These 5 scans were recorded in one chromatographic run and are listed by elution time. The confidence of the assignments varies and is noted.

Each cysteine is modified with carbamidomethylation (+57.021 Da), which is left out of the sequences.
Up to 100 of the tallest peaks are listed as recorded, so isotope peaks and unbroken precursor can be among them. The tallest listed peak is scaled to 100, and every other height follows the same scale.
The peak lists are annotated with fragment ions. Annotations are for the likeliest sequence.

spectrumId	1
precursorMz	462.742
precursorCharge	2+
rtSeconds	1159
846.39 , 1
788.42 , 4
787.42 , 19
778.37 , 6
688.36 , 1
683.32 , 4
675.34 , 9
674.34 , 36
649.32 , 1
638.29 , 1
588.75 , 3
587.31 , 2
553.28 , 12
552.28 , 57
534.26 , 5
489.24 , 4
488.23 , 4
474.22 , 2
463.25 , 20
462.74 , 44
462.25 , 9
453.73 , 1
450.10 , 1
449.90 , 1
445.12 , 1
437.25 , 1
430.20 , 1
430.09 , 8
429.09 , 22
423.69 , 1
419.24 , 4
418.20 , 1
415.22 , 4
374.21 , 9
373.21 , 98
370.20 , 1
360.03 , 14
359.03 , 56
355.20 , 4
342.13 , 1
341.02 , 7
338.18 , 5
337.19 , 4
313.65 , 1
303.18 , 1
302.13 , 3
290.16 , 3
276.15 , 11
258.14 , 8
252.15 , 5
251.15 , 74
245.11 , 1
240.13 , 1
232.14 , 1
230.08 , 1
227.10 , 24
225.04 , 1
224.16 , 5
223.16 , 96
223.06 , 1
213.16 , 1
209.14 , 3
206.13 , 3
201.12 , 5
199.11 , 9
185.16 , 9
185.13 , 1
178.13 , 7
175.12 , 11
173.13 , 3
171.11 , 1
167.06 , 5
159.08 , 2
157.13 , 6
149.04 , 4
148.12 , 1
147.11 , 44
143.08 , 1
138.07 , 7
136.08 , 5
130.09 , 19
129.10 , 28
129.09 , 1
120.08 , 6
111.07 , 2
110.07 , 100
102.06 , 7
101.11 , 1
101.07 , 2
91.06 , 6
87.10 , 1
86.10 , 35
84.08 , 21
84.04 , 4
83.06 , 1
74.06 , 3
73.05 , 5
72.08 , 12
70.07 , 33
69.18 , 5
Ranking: not identified
Precursor neutral mass: 923.469 Da

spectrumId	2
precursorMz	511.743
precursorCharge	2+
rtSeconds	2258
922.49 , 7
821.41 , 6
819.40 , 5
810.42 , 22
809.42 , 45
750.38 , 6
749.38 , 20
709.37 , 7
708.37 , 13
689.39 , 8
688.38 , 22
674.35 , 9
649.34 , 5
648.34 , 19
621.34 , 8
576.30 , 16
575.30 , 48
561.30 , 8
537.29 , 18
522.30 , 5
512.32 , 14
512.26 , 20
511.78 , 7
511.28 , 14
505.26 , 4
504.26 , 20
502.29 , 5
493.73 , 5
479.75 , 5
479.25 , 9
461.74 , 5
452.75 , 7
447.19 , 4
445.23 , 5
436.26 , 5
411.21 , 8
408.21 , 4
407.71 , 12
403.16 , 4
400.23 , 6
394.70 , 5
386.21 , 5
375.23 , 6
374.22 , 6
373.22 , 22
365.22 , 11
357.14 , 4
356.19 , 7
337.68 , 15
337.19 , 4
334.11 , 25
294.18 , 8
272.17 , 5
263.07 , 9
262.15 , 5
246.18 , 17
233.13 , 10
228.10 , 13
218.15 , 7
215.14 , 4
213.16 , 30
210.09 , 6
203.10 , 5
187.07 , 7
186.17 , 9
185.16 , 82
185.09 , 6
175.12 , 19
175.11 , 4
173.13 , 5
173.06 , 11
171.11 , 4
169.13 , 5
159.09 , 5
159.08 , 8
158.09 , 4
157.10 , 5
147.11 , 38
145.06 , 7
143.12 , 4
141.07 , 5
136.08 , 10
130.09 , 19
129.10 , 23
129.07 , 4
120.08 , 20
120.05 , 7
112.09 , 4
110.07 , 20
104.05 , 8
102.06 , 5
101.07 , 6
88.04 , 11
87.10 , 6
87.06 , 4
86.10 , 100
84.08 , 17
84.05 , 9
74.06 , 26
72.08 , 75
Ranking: no reliable match
Precursor neutral mass: 1021.471 Da
Some peaks fit a peptide that may have been co-isolated: VLTSNAAFAK (2+, m/z 511.29): y1 at 147.11 | b2 at 213.16 | y2 at 218.15 | y3 at 365.22 | y4 at 436.26 | y6 at 621.34 | y7 at 708.37 | y8 at 809.42

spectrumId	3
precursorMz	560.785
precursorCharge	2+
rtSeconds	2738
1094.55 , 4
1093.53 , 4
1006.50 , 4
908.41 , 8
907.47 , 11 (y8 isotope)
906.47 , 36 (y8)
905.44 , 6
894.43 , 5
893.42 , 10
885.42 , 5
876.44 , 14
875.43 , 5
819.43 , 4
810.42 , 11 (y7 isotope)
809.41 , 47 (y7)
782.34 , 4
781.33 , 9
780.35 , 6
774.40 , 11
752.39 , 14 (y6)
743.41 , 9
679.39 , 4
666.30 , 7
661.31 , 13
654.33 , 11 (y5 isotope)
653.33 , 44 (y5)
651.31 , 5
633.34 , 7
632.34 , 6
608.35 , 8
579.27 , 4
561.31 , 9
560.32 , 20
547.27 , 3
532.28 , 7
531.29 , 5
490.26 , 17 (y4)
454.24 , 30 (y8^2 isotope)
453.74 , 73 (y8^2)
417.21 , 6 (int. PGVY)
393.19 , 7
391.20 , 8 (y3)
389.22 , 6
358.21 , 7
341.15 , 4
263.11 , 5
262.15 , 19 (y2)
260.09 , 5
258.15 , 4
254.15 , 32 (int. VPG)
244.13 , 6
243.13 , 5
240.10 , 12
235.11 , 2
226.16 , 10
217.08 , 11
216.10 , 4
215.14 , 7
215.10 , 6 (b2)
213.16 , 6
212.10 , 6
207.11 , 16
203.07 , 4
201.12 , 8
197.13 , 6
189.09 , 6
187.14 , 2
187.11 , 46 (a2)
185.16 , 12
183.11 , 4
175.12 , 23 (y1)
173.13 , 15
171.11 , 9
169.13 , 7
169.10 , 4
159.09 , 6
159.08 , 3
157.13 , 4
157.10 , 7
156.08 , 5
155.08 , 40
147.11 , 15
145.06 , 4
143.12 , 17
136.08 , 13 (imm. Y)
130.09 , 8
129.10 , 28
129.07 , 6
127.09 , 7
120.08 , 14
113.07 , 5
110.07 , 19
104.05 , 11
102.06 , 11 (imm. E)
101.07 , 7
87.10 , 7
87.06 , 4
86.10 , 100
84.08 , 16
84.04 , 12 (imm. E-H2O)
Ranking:
1. DVPGVYVESR | almost certain, 99%
Molecular formula: C49H77N13O17; Backbone bonds with an ion: 8 of 9; Precursor neutral mass: 1119.555 Da

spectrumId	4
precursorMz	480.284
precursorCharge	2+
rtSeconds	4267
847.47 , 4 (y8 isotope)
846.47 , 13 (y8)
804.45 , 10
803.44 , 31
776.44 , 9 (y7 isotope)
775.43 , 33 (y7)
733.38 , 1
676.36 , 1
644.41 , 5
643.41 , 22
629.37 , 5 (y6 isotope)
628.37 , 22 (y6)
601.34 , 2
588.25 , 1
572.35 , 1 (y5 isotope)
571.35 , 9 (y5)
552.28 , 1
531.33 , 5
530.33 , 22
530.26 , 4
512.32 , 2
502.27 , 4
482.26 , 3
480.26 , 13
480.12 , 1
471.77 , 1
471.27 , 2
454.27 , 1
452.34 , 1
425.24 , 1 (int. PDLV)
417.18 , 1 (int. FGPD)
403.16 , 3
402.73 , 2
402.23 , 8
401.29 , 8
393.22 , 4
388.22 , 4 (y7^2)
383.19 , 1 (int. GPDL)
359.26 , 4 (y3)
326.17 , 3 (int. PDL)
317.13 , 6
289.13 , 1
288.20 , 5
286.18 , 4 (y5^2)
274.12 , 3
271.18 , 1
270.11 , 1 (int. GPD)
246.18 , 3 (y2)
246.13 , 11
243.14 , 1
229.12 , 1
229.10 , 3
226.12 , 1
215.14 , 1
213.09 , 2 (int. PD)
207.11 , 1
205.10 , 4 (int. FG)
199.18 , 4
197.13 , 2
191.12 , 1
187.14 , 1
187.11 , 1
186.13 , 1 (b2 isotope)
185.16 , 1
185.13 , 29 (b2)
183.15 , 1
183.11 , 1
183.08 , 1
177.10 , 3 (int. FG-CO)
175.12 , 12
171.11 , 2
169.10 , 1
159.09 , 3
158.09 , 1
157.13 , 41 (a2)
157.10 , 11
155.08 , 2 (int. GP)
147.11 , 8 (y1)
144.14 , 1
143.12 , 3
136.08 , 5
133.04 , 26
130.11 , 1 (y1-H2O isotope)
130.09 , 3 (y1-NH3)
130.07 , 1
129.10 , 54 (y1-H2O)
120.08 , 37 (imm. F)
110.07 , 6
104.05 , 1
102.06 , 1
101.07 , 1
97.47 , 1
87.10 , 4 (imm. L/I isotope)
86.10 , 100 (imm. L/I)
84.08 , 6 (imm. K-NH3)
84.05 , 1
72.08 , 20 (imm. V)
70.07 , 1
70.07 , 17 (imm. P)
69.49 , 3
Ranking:
1. LAFGPDLVK | more likely than not, 80%
Precursor neutral mass: 958.553 Da

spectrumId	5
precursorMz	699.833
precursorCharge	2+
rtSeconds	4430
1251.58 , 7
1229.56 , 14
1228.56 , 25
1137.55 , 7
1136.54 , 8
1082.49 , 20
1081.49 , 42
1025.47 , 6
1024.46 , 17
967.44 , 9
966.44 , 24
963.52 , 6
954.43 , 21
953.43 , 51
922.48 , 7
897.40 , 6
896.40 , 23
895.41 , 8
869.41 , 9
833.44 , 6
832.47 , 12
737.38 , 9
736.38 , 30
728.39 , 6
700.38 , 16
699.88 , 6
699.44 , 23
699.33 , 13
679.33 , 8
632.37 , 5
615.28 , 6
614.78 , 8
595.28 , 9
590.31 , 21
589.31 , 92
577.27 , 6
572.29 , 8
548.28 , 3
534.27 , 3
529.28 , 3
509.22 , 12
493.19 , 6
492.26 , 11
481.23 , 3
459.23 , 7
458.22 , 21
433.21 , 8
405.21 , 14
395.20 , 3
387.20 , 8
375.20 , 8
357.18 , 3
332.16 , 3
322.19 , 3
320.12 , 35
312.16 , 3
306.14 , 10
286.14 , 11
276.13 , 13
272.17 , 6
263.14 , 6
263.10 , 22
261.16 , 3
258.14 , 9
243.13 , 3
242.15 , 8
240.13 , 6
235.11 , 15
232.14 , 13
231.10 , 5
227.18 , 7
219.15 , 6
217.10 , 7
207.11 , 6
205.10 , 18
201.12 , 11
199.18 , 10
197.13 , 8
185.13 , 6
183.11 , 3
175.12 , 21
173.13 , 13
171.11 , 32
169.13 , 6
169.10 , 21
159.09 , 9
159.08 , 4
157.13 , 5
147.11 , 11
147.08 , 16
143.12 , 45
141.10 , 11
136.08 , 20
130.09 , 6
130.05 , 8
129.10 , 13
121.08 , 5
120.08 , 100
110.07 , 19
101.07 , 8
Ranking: unidentified
Precursor neutral mass: 1397.651 Da

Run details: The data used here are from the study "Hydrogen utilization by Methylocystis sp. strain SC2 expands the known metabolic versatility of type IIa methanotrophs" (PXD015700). Organism of origin: Methylocystis hydrogenophila. Cell pellets lysed by sonication in 2% sodium deoxycholate with TCEP at 95 °C, alkylated with iodoacetamide, digested with LysC and trypsin, SDC removed with TFA, C18 desalted; label-free LC-MS/MS on Q Exactive. Sample details: strain: SC2; material: cells. Cleavage enzyme: trypsin. The peptides were measured on Q Exactive.